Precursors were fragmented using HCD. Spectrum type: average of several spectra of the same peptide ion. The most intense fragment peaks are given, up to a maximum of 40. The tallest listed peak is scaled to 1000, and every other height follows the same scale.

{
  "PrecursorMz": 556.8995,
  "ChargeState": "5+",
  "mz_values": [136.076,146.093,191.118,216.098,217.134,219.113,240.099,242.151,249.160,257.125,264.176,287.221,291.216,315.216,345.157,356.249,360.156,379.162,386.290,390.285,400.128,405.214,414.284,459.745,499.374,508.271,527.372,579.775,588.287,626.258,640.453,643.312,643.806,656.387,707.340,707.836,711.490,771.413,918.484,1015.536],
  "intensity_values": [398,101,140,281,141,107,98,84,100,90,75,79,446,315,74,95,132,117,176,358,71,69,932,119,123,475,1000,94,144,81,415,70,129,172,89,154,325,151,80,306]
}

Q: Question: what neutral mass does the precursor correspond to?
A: It comes to 2779.461 Da, via (m/z − 1.00728) × 5.

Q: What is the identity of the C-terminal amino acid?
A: Lysine, written K.

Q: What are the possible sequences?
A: [iTRAQ4plex]-GLVLIAFSQYLQQC[Carbamidomethyl]PFDEHVK[iTRAQ4plex] (confident, 99%)

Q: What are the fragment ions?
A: 136.076 = imm. Y, 191.118 = int. AF-CO, 216.098 = int. SQ, 219.113 = int. AF, 242.151 = int. LQ, 257.125 = int. QQ, 264.176 = y3++, 287.221 = a2, 291.216 = y1, 315.216 = b2, 360.156 = int. PFD, 379.162 = int. SQY, 386.290 = a3, 390.285 = y2, 405.214 = int. QYL, 414.284 = b3, 459.745 = y6++, 499.374 = a4, 508.271 = y7++, 527.372 = b4, 579.775 = y8-NH3++, 588.287 = y8++, 626.258 = int. PFDEH, 640.453 = b5, 643.312 = y9-H2O++, 643.806 = y9-NH3++, 656.387 = y4, 707.340 = y10-H2O++, 707.836 = y10-NH3++, 711.490 = b6, 771.413 = y5, 918.484 = y6, 1015.536 = y7

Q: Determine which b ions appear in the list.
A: b2, b3, b4, b5 and b6.

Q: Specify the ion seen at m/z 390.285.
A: Assignment for m/z 390.285: y2, i.e. the last 2 residues (VK), charge 1+.

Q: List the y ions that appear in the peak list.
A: y1, y2, y3, y4, y5, y6, y7 and y8.